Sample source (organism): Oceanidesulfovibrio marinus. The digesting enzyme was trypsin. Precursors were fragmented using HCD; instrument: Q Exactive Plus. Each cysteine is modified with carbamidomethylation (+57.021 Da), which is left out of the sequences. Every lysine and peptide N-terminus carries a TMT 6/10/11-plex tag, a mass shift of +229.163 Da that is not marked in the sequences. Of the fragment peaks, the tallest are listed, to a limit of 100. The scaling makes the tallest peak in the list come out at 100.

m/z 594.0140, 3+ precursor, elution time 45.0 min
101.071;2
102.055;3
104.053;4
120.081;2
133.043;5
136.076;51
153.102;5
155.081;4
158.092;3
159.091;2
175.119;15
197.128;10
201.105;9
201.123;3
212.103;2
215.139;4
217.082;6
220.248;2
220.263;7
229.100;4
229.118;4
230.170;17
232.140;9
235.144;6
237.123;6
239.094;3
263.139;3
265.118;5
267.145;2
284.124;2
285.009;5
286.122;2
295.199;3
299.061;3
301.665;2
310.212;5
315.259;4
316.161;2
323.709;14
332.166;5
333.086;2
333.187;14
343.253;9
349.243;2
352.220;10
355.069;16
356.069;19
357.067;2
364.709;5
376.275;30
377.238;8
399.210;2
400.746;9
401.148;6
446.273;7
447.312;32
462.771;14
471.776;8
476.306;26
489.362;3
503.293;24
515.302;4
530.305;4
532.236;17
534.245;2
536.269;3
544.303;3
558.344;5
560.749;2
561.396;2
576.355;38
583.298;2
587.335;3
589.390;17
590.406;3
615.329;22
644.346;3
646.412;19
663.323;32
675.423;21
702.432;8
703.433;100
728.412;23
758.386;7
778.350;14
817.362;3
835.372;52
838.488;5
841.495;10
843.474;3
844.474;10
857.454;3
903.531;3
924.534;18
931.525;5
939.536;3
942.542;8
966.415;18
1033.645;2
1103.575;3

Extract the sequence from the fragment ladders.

The neutral mass calculated from the precursor m/z 594.0140 and charge 3+ is 1779.020 Da.

Here is the y series, read from the C-terminus and starting from water plus a proton (19.018):
y1 376.275: +357.257 = K(+229.16)
y2 447.312: +71.037 = A
y3 576.355: +129.043 = E
y4 675.423: +99.068 = V
y5 838.488: +163.065 = Y
y6 939.536: +101.048 = T
Subtract the last y ion from the whole peptide (MH+): 840.49 = an open gap

b ladder from the N-terminus, baseline proton = 1.007:
b? 615.329: +614.322 = an open gap
b? 728.412: +113.083 = L/I
b? 841.495: +113.083 = L/I
b? 942.542: +101.047 = T

These steps get as far as <gap 614.322>LLTYVEAK, leaving the gaps open. Any L could be I.

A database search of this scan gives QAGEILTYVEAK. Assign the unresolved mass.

614.322 = [TMT6plex]-QAGE (calculated 614.323)
Whole peptide: calculated 1779.018 Da, measured 1779.020.

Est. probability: 0.99
Assignments:
mz,ion
101.071,imm Q
102.055,imm E
136.076,imm Y
230.170,tag ion
376.275,y1
447.312,y2
558.344,y3-H2O
576.355,y3
587.335,a4
615.329,b4
675.423,y4
728.412,b5
838.488,y5
841.495,b6
924.534,b7-H2O
939.536,y6
942.542,b7
Likely co-fragmented peptide: FVIGGPM[Oxidation]GDCGLTGR [z=3] - y1 175.119, y2 232.140, y3 333.187, y4 446.273, b2 476.306, y5 503.293, b3 589.390, b4 646.412, y6 663.323, b5 703.433, y7 778.350, y8 835.372